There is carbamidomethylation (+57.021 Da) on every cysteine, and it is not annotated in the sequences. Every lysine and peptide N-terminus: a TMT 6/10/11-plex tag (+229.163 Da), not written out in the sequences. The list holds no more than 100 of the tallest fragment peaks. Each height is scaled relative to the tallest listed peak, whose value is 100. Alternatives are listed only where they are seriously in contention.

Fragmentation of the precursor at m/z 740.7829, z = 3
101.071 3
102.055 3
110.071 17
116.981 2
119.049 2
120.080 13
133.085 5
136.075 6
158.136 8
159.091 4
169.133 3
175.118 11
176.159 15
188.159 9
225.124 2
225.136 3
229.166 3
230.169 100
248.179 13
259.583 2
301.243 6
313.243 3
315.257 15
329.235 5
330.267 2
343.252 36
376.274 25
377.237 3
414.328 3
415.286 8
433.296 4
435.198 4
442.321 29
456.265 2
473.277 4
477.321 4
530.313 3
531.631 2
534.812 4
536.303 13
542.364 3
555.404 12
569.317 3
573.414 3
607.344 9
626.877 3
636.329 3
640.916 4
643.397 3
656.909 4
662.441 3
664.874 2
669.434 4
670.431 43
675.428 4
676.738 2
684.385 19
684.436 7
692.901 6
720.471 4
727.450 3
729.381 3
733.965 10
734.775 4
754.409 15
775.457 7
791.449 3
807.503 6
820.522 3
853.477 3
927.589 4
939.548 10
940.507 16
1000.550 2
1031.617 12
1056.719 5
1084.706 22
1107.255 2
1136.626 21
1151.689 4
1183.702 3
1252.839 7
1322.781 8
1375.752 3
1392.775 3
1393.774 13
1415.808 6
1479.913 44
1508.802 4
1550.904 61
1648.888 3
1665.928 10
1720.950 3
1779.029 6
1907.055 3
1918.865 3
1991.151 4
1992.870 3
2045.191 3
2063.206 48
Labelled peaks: {"376.274": "y1 +K", "536.303": "y2 +C", "607.344": "y3 +A", "754.409": "y4 +F", "853.477": "y5 +V", "940.507": "y6 +S", "1136.626": "y8 +PV", "1550.904": "y10 +GK", "1665.928": "y11 +N[Deamidated]", "1779.029": "y12 +I", "939.548": "y13^2 +V", "343.252": "b1 +L", "442.321": "b2 +V", "555.404": "b3 +I", "670.431": "b4 +N[Deamidated]", "727.450": "b5 +G", "1084.706": "b6 +K", "640.916": "b8^2 +PV", "684.436": "b9^2 +S", "733.965": "b10^2 +V", "807.503": "b11^2 +F", "675.428": "b9-H2O^2", "315.257": "a1", "414.328": "a2", "1056.719": "a6", "734.775": "p-H2O^3", "415.286": "int. GK", "530.313": "int. N[Deamidated]GK", "643.397": "int. IN[Deamidated]GK", "120.080": "imm. F", "230.169": "whole tag"}
Best match: LVIN[Deamidated]GKPVSVFACK
Certainty: 0.99
Modified residues: deamidation on N4
Formula: C94[13C]12H177N20[15N]3O25S
Matched intensity: 56%
Observed mass: 2219.327 Da

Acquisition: Material from Nematostella vectensis was analysed. Conditions of this sample: material: decellularized mesoglea (extracellular matrix). For digestion, trypsin was used. Data were collected on Q Exactive.